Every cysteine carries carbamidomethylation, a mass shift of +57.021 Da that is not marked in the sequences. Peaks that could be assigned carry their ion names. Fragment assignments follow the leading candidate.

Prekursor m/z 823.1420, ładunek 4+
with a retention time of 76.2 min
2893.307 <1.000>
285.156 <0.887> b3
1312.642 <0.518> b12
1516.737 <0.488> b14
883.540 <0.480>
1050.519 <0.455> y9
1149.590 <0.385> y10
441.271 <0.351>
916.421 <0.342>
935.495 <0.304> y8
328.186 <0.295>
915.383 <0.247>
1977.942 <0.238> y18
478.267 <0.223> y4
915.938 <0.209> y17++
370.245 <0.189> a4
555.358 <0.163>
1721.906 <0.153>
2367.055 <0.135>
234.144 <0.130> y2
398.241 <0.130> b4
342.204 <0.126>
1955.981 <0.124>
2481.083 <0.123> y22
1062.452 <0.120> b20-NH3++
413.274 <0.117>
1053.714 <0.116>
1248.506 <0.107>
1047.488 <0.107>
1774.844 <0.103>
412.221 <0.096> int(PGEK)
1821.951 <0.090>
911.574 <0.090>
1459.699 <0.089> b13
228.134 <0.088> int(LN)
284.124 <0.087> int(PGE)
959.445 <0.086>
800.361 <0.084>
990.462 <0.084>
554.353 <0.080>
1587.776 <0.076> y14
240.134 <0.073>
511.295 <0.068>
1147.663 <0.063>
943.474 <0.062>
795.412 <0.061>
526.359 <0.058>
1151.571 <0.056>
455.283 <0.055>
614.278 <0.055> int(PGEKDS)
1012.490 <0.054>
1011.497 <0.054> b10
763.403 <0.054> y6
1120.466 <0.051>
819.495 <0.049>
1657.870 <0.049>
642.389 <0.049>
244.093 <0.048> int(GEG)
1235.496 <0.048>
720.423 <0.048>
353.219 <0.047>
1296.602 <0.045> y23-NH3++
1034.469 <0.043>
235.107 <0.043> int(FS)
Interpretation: GLNLPGEKDSWDFGEGAGFYVDATREPFSK
Certainty: highly likely, 90%
PTMs: none; Elemental formula: C149H213N37O48; Calculated mass: 3288.5364 Da; Backbone bonds with an ion: 14 of 29; From protein: S-formylglutathione hydrolase (SMACR_02251, A0A8S8ZJR2); Position in protein: 190-219; Taxon: Sordaria macrospora; Precursor neutral mass: 3288.539 Da

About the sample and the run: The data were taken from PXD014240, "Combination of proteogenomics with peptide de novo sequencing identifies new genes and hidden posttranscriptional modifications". Taxon: Sordaria macrospora. Experimental condition: strain: R19027 (wild type); genotype: wild type; genome: PRJNA391581; material: mycelium; time: 7 days; medium: BMM liquid medium; method: trypsin digestion, pH 8. Cleaved with trypsin.